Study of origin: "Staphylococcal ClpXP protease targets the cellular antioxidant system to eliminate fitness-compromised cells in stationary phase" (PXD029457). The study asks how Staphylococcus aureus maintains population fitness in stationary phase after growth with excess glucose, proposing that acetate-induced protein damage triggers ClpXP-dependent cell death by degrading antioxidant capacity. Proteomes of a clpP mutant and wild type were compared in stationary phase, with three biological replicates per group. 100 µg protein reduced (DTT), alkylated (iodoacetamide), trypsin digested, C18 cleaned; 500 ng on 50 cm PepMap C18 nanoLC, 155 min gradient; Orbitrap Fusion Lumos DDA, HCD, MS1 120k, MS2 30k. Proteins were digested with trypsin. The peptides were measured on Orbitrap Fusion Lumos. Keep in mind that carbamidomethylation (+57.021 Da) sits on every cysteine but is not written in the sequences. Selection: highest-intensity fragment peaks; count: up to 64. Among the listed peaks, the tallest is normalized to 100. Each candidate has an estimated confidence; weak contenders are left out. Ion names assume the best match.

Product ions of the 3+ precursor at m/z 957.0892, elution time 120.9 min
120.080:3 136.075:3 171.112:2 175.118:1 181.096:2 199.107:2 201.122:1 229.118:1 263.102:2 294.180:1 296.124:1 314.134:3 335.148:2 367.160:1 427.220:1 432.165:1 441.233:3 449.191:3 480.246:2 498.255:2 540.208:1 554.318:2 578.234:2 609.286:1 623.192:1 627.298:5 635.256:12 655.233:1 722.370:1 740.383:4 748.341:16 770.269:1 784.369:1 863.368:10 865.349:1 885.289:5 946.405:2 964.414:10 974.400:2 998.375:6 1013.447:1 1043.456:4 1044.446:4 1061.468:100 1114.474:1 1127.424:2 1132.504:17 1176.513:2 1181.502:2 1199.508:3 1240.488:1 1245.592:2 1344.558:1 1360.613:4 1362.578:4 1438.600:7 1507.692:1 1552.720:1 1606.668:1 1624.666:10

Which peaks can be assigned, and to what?
175.118 → y(1) +R
335.148 → y(2) +C
449.191 → y(3) +N
578.234 → y(4) +E
635.256 → y(5) +G
748.341 → y(6) +L
863.368 → y(7) +D
964.414 → y(8) +T
1061.468 → y(9) +P
1132.504 → y(10) +A
1245.592 → y(11) +L
1360.613 → y(12) +D
1507.692 → y(13) +F
498.255 → b(5)
627.298 → b(6) +E
740.383 → b(7) +L
1199.508 → b(12)
1362.578 → b(13) +Y
1624.666 → b(15) +FD
432.165 → y(3)-17
946.405 → y(8)-18
1043.456 → y(9)-18
1044.446 → y(9)-17
367.160 → b(4)-18
480.246 → b(5)-18
609.286 → b(6)-18
722.370 → b(7)-18
1181.502 → b(12)-18
1344.558 → b(13)-18
171.112 → int LG
181.096 → int PT-18
199.107 → int PT
201.122 → int LN[+0.9840]-28
229.118 → int LN[+0.9840]
263.102 → int FD
296.124 → int PTD-18
314.134 → int PTD
427.220 → int PTDL
441.233 → int EPTL
554.318 → int PTLEL
120.080 → F immonium
136.075 → Y immonium

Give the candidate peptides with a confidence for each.
GEPTLELN[+0.9840]DDGGYFDLAPTDLGENCR, 0.90

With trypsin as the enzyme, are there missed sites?
No missed sites.